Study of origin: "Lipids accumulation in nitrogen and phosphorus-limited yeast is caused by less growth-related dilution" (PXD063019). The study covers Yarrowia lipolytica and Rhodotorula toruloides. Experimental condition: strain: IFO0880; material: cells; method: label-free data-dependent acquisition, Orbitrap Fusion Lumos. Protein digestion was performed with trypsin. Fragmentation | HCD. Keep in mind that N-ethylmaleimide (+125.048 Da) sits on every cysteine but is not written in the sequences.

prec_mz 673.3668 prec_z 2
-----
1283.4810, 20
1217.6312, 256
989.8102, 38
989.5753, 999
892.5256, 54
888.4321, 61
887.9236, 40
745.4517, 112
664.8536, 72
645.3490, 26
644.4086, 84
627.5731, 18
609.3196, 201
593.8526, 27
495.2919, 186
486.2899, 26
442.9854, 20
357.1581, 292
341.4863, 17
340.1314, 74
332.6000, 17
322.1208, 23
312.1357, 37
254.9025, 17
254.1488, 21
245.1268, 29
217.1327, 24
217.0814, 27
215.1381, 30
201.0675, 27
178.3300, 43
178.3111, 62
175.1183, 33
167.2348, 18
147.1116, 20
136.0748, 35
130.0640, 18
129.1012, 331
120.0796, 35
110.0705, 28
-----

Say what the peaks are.
ion	m/z
y1 +R	175.1183
y6	644.4086
y7 +T	745.4517
y8 +F	892.5256
y9 +P	989.5753
y9^2	495.2919
y10 +C	1217.6312
y10^2	609.3196
b2 +KC	357.1581
y9-H2O^2	486.2899
b2-NH3	340.1314
precursor-NH3^2	664.8536
PF-CO internal	217.1327
PF internal	245.1268
immonium F	120.0796

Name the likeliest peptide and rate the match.
KCPFTGLVSIR - 99%

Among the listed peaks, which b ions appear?
b2.